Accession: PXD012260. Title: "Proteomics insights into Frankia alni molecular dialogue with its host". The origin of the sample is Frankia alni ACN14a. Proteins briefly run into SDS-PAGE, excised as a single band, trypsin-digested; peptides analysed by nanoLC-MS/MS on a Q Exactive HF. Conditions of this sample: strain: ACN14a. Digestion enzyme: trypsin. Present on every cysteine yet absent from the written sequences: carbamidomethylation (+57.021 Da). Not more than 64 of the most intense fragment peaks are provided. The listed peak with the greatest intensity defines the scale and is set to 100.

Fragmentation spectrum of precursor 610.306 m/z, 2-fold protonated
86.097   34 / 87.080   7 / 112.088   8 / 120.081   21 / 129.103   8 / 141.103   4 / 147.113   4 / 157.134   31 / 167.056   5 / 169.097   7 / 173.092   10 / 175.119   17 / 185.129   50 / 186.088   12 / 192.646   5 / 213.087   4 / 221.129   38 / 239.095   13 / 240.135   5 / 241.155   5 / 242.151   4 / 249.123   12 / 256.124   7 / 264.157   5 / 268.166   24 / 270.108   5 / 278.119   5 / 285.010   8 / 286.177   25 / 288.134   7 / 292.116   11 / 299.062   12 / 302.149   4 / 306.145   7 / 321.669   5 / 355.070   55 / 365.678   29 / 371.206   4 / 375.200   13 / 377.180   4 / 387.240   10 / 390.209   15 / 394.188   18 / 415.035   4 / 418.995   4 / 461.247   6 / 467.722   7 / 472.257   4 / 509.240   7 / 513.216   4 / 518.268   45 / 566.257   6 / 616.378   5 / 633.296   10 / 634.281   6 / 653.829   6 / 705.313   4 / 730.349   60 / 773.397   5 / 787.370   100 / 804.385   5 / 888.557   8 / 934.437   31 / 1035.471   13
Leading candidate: LATFGPDGAGASR, 99%
Theoretical neutral mass: 1218.5993 Da; Explained intensity: 70%; Cleavages seen: 9 of 12; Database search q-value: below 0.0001; From protein: Monooxygenase (FRAAL4802, Q0RGE4); Precursor neutral mass: 1218.597 Da; Order not shown by the fragments: L1-A2, G10-S12
Peak assignments:
m/z 86.097: Imm-L/I
m/z 112.088: Imm-R-NH3
m/z 120.081: Imm-F
m/z 157.134: a2
m/z 173.092: AT internal
m/z 175.119: y1
m/z 185.129: b2
m/z 186.088: GAG internal
m/z 213.087: PD internal
m/z 221.129: TF-CO internal
m/z 249.123: TF internal
m/z 268.166: b3-H2O
m/z 270.108: GPD internal
m/z 286.177: b3
m/z 288.134: TFG-H2O internal
m/z 302.149: FGP internal
m/z 306.145: TFG internal
m/z 365.678: y8++
m/z 377.180: ATFG internal
m/z 390.209: y4
m/z 394.188: y9++
m/z 461.247: y5
m/z 467.722: y10++
m/z 472.257: b5-H2O
m/z 509.240: y11-H2O++
m/z 518.268: y6
m/z 633.296: y7
m/z 730.349: y8
m/z 787.370: y9
m/z 934.437: y10